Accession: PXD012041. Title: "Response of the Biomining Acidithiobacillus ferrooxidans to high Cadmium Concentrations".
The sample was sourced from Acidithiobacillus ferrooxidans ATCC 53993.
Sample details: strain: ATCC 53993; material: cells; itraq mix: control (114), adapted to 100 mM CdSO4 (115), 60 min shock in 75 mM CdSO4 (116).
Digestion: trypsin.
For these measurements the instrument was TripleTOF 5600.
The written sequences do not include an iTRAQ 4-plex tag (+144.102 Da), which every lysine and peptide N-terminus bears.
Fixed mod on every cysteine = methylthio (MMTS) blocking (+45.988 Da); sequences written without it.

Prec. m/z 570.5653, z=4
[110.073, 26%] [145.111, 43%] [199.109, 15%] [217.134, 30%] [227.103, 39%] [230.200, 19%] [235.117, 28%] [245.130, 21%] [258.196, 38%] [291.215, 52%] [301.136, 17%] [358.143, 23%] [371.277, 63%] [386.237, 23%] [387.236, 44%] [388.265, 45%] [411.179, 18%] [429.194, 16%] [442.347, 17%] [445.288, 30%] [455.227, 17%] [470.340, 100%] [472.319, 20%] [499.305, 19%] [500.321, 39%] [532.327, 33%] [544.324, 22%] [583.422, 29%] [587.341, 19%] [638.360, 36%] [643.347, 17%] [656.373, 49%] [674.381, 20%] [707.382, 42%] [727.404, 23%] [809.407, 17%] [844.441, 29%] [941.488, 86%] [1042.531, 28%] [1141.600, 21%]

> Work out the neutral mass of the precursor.
2278.232 Da, which is the difference m/z − 1.00728 multiplied by 4.

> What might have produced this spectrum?
ILVIPTPEMVTPHYQIQR - 0.99

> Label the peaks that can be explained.
mz,ion
544.324,y4
707.382,y5
844.441,y6
941.488,y7
1042.531,y8
1141.600,y9
258.196,b1
371.277,b2
470.340,b3
583.422,b4
230.200,a1
442.347,a3
227.103,PE internal
235.117,PH internal
358.143,PEM internal
110.073,Imm-H

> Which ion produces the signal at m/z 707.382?
Identity of m/z 707.382: y5 - the last 5 residues (YQIQR), charge 1+.

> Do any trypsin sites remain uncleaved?
Zero missed sites.

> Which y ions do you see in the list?
y4, y5, y6, y7, y8 and y9.